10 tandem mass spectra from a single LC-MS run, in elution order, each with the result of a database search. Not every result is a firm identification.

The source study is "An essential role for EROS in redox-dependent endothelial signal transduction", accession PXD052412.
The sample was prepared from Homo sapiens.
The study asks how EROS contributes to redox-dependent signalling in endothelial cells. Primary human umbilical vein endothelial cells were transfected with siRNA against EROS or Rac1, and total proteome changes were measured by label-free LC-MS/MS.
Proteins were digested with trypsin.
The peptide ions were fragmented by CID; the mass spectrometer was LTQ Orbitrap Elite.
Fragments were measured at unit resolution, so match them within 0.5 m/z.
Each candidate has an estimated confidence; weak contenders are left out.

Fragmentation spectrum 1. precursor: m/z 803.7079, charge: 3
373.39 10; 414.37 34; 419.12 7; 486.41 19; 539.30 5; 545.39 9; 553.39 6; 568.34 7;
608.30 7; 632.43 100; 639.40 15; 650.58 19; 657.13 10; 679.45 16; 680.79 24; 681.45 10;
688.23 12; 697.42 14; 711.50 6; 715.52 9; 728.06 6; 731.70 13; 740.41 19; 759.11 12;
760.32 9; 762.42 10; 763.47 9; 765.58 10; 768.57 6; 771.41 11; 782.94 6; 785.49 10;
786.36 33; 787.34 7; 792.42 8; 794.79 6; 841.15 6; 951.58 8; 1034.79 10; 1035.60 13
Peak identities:
y4	419.12
y8	762.42
y12^2	553.39
y14^2	632.43
y15^2	680.79
y16^2	731.70
b12-H3PO4^2	568.34
b14-H3PO4^2	639.40
b14-H2O^2	679.45
b16-H3PO4^2	711.50
b10-H3PO4 or b20-H2O^2	951.58
prec-H3PO4^3	771.41
Proposed sequence: GQKS(+79.97)PGALETPSAAGSQGNTASQGK - moderate; else GQKSPGALET(+79.97)PSAAGSQGNTASQGK - very weak
From protein: PALM2-AKAP2 fusion protein (PALM2AKAP2, Q9Y2D5) | Observed mass: 2408.102 Da

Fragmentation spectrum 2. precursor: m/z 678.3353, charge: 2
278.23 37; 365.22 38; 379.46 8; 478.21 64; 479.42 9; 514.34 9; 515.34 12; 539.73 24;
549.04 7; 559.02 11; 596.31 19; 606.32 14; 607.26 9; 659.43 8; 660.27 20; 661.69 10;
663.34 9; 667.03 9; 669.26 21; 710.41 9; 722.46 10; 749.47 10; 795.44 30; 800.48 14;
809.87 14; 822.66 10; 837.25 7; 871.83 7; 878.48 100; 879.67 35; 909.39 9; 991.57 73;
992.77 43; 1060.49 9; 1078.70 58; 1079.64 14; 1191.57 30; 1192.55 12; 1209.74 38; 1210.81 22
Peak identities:
y2	278.23
y3	365.22
y4	478.21
y7	749.47
y8	878.48
b3	379.46
b6	722.46
b9	991.57
b10	1078.70
b11	1209.74
y10-H2O^2	549.04
b11-H2O	1191.57
prec-H2O^2	669.26
y8 iso1	879.67
b9 iso1	992.77
b10 iso1	1079.64
b11-H2O iso1	1192.55
b11 iso1	1210.81
Proposed sequence: LQHVEDGVLSMQ - very strong
Elemental formula: C57H94N16O20S | Theoretical neutral mass: 1354.6551 Da | Intensity explained: 69% | Backbone bonds with an ion: 8 of 11 | From protein: Cytoskeleton-associated protein 4 (CKAP4, Q07065) | Observed mass: 1354.656 Da | Peptide ends: one end was not made by the enzyme

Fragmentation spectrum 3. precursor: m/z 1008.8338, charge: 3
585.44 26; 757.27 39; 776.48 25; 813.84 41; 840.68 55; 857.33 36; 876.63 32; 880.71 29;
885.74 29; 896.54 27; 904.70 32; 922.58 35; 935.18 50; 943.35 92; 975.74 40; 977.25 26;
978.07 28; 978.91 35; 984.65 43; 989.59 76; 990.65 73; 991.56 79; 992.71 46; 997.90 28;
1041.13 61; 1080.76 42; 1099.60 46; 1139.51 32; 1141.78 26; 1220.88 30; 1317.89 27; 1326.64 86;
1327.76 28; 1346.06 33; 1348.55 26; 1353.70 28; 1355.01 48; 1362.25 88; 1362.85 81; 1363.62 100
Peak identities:
y6	585.44
y11	1139.51
b14^2	813.84
b15^2	857.33
b17^2	943.35
b20^2	1099.60
b21^3	776.48
b22^2	1220.88
b25^2	1362.85
b25-H2O^2	1353.70
y15^2 or b13^2	757.27
Proposed sequence: KN(+0.98)HKEEMSQLTGQNSGDVNVEINVAPGK - weak; else KNHKEEMSQ(+0.98)LTGQNSGDVNVEINVAPGK - very weak; else KNHKEEMSQLTGQN(+0.98)SGDVNVEINVAPGK - very weak; else KNHKEEMSQLTGQ(+0.98)NSGDVNVEINVAPGK - very weak
From protein: Keratin, type I cytoskeletal 9 (KRT9, P35527) | Observed mass: 3023.480 Da

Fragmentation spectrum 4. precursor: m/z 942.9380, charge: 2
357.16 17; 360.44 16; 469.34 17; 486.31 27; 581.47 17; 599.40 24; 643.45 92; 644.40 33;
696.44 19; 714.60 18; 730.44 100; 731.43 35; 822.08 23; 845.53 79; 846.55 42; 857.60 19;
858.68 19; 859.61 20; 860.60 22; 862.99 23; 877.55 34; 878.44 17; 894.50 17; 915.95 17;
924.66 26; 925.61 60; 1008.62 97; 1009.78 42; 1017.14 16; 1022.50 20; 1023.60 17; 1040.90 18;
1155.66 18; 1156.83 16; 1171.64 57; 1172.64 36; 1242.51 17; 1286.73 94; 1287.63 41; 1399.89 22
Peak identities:
y3	360.44
y6	643.45
y7	730.44
y8	845.53
y9	1008.62
y10	1171.64
y11	1286.73
y12	1399.89
y14^2	822.08
b3	357.16
b4	486.31
b5	599.40
b6	714.60
b7	877.55
b9	1155.66
b10	1242.51
b4-NH3	469.34
b5-H2O	581.47
b6-H2O	696.44
b7-H2O	859.61
b7-NH3	860.60
b8-H2O	1022.50
y6 iso1	644.40
y7 iso1	731.43
y8 iso1	846.55
b7 iso1	878.44
y9 iso1	1009.78
b8-H2O iso1	1023.60
b9 iso1	1156.83
y10 iso1	1172.64
y11 iso1	1287.63
Proposed sequence: ELNELDYYDSPSVNAR - very strong
Elemental formula: C81H121N21O31 | Theoretical neutral mass: 1883.8537 Da | Intensity explained: 84% | Backbone bonds with an ion: 10 of 15 | From protein: Alpha-actinin-1 (ACTN1, P12814) | Observed mass: 1883.861 Da | Peptide ends: one end was not made by the enzyme

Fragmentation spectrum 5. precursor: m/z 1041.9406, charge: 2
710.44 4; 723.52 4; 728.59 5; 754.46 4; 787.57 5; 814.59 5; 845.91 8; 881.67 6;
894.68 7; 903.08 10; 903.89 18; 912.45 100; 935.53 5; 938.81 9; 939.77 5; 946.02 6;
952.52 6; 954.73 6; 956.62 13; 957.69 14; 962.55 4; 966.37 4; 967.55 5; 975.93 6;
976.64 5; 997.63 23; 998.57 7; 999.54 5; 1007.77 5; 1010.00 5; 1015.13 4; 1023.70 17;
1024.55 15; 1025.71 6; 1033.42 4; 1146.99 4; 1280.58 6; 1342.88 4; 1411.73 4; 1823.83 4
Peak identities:
y8	952.52
b7	787.57
y16-H2O^2	903.08
Proposed sequence: LFPNSLDQTDMHGDSEYN - moderate
Observed mass: 2081.867 Da

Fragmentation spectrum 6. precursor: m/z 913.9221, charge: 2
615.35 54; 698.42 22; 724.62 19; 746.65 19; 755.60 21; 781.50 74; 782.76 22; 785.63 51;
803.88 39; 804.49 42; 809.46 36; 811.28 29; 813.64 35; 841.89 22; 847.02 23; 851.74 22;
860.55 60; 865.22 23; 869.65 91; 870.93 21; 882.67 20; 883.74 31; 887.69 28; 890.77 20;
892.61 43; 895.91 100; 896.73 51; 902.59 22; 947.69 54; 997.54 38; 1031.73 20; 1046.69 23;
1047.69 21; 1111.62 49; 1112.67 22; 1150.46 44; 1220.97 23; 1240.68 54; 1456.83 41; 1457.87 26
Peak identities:
y7	724.62
y8	781.50
y10	997.54
y11	1111.62
y12	1240.68
y14	1456.83
y15^2	785.63
b15^2	755.60
b17^2	869.65
b7-H2O	698.42
y11 iso1	1112.67
y14 iso1	1457.87
Proposed sequence: GAEISEENSEGGLHVDLA - very strong
Elemental formula: C75H119N21O32 | Theoretical neutral mass: 1825.8330 Da | Intensity explained: 35% | Backbone bonds with an ion: 9 of 17 | From protein: Eukaryotic translation initiation factor 3 subunit M (EIF3M, Q7L2H7) | Observed mass: 1825.830 Da | Peptide ends: one end was not made by the enzyme

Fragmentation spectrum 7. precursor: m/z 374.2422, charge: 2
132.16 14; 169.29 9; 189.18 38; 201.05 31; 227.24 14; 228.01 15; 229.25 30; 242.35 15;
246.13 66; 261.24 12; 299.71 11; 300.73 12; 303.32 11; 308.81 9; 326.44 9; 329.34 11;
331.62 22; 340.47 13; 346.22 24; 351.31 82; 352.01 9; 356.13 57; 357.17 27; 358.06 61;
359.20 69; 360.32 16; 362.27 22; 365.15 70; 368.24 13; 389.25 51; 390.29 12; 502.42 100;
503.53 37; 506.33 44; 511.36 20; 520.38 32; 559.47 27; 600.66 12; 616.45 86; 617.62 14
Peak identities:
y1	132.16
y2	189.18
y3	246.13
y4	359.20
y5	506.33
b2	242.35
b3	389.25
b4	502.42
b5	559.47
b6	616.45
prec-H2O^2	365.15
y4 iso1	360.32
b3 iso1	390.29
b4 iso1	503.53
b6 iso1	617.62
Proposed sequence: KLFIGGL - strong
Elemental formula: C37H62N8O8 | Theoretical neutral mass: 746.4691 Da | Intensity explained: 54% | Backbone bonds with an ion: 5 of 6 | Observed mass: 746.470 Da | Peptide ends: one end was not made by the enzyme

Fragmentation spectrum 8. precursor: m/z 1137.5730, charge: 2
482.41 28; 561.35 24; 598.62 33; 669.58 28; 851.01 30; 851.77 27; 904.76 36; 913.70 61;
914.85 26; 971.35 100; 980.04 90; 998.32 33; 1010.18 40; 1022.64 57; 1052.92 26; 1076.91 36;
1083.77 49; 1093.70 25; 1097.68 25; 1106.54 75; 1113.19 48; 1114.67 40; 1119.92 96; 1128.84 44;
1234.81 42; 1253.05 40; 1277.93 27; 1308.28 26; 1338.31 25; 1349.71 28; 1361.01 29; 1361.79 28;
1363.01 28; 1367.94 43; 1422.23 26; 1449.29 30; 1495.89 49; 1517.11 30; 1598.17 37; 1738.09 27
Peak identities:
y8	1022.64
y16^2	980.04
b8	913.70
b13	1495.89
b6-NH3	669.58
b11-H2O	1234.81
b12-NH3	1349.71
prec-H2O^2	1128.84
b8 iso1	914.85
Proposed sequence: SLDQEIARPLENENQ(+0.98)EFLK - very weak; else SLDQEIARPLEN(+0.98)ENQEFLK - very weak; else SLDQEIARPLENENQEFLK selected as M+1 - very weak; else SLDQEIARPLENEN(+0.98)QEFLK - very weak
Observed mass: 2273.131 Da

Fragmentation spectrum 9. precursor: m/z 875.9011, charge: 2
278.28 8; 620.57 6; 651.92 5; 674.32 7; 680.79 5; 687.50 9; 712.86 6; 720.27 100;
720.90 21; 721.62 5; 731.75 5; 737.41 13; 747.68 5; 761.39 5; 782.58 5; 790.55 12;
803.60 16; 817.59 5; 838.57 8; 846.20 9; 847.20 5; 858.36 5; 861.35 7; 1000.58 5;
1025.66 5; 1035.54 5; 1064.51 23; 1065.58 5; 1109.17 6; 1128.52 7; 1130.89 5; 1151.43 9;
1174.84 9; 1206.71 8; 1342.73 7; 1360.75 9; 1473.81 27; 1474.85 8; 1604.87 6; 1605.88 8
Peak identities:
y2	278.28
y8	838.57
y10	1064.51
b7	687.50
b12	1174.84
b14	1360.75
b15	1473.81
b16	1604.87
b14-H2O	1342.73
y10 iso1	1065.58
b15 iso1	1474.85
Proposed sequence: ISGNLDSPEGGFDAIMQ - strong
Elemental formula: C74H115N19O28S | Theoretical neutral mass: 1749.7880 Da | Intensity explained: 28% | Backbone bonds with an ion: 6 of 16 | From protein: Integrin beta-1 (ITGB1, P05556) | Observed mass: 1749.788 Da | Peptide ends: one end was not made by the enzyme

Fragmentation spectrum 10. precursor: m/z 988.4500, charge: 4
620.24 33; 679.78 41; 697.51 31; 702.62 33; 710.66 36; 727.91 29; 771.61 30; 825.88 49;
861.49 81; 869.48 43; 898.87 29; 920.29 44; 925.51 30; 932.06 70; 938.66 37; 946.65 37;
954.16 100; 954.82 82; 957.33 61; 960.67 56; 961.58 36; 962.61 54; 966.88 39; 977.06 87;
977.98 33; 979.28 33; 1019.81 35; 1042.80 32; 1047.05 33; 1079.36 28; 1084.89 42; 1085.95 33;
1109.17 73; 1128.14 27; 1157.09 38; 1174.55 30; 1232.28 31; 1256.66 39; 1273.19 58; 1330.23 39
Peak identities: nothing assigned
Proposed sequence: not identified
Observed mass: 3949.771 Da